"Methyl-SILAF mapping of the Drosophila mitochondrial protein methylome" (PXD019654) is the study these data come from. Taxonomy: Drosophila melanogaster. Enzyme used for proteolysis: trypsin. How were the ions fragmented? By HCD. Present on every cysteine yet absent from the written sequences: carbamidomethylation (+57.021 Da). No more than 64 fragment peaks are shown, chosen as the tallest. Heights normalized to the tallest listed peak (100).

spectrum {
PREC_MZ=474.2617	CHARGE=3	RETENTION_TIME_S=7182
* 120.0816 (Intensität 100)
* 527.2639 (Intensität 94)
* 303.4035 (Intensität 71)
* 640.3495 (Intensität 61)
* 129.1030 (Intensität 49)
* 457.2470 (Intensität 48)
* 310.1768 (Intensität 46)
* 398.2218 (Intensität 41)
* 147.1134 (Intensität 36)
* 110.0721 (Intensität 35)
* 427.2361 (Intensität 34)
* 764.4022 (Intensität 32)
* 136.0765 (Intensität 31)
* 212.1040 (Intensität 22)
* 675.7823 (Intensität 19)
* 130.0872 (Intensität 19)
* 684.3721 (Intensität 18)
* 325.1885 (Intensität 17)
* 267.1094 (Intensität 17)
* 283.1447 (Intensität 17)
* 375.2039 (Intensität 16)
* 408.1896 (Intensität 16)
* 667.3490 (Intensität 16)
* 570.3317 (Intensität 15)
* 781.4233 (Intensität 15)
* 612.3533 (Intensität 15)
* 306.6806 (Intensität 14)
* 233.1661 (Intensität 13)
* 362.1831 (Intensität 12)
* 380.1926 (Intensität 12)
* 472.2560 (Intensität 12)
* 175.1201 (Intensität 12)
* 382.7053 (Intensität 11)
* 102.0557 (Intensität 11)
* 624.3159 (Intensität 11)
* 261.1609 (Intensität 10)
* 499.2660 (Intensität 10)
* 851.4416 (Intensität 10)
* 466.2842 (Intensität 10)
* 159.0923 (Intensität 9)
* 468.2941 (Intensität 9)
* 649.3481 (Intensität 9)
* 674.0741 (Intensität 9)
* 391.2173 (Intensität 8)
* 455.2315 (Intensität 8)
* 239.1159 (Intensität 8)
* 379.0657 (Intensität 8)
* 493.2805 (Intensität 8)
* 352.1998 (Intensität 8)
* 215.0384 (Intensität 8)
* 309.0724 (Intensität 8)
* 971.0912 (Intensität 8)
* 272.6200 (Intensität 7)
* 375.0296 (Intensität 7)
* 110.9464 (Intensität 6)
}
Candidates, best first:
1) FLHEIPNLFYK: 0.99
Chemical formula: C71H101N15O16 | Precursor error: +5.8 ppm | Explained intensity: 74% | Bonds covered: 9 of 10 | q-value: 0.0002 | From protein: GM14349p (anon-WO0153538.36, Q9VAC1) | Precursor neutral mass: 1419.763 Da | Residues whose order the peaks leave open: F1-L2
Annotated peaks: Imm-F (120.0816); b4 (527.2639); b5 (640.3495); y1-H2O (129.1030); y3 (457.2470); y2 (310.1768); b3 (398.2218); y1 (147.1134); Imm-H (110.0721); y6-NH3 (764.4022); Imm-Y (136.0765); int PN (212.1040); y1-NH3 (130.0872); y5 (684.3721); int IPN (325.1885); int HE (267.1094); int NLF (375.2039); y5-NH3 (667.3490); y4 (570.3317); y6 (781.4233); a5 (612.3533); a2 (233.1661); int LHE-H2O (362.1831); int LHE (380.1926); int PNLF (472.2560); y6-NH3^2 (382.7053); Imm-E (102.0557); b2 (261.1609); a4 (499.2660); b7 (851.4416); y6^2 (391.2173); int HE-CO (239.1159); int LHEI (493.2805)